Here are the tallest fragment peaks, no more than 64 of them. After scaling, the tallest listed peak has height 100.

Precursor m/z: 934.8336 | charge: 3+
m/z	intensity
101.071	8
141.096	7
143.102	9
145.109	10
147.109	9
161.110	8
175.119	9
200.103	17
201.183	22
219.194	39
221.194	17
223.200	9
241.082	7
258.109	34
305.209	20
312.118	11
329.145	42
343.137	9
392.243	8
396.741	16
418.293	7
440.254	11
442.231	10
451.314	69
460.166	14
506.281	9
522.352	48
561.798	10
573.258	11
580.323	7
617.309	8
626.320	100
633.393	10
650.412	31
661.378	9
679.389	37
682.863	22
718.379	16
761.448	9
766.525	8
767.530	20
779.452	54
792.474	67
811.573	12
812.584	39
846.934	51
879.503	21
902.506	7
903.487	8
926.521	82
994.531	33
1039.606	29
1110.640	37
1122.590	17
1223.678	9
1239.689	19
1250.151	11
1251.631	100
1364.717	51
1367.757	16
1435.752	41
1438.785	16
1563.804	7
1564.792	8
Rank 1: [+304.2054]-STSVLSDQEIAQEALFEQAK[+304.2054]
Certainty: near certain
Elemental formula: C108[13C]14H200N30[15N]2O42
Calculated mass: 2801.4908 Da
Precursor mass error: -4.2 ppm
Share of listed intensity explained: 62%
Bond coverage: 18 of 19
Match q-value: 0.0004
Taxon: Phaeodactylum tricornutum
Neutral mass: 2801.479 Da
Interpreted peaks:
imm. Q 101.071
int AQ 200.103
int QE 258.109
tag ion 305.209
int AQE 329.145
b1 392.243
int QEIA 442.231
y1 451.314
int SDQE 460.166
y2 522.352
b3 580.323
y3 650.412
b4-18 661.378
b4 679.389
y4-18 761.448
y4 779.452
b5 792.474
b6 879.503
y5 926.521
b7 994.531
y6 1039.606
y7 1110.640
b8 1122.590
y8 1239.689
b9 1251.631
b10 1364.717
b11 1435.752
y10 1438.785
b12 1563.804

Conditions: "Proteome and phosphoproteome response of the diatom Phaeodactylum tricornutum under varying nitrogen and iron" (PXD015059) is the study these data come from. Organism of origin: Phaeodactylum tricornutum. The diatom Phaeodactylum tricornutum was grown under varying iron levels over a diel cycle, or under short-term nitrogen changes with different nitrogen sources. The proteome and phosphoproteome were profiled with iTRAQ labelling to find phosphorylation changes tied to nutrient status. Experimental condition: material: cells. The protein sample was treated with trypsin for digestion. Analysis was carried out on LTQ Orbitrap Velos.